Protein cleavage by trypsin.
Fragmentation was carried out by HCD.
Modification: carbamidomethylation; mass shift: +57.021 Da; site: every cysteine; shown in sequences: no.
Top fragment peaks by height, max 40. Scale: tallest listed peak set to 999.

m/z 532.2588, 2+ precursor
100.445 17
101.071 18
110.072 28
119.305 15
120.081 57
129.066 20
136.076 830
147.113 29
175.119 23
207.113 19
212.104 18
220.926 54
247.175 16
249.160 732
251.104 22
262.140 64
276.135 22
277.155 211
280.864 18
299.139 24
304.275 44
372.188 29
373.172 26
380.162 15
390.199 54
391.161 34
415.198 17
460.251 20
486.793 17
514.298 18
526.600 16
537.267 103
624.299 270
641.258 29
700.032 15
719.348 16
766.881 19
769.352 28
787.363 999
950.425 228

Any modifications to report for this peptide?
No reportable modification.

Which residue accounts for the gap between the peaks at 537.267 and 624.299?
The residue mass of serine (S) is 87.032, which matches the gap of 87.032.

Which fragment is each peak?
147.113 (y1), 262.140 (y2), 390.199 (y3), 537.267 (y4), 624.299 (y5), 787.363 (y6), 950.425 (y7), 277.155 (b2), 372.188 (y3-H2O), 373.172 (y3-NH3), 769.352 (y6-H2O), 249.160 (a2), 251.104 (int. YS), 276.135 (int. FQ), 391.161 (int. FQD), 101.071 (imm. Q), 120.081 (imm. F), 136.076 (imm. Y)

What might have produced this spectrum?
LYYSFQDK
Confidence: 0.99

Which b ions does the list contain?
b2.

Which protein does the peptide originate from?
Serine/threonine-protein kinase LATS1 (LATS1, O95835), residues 768 to 775; it is shared, with other genes numbering 1.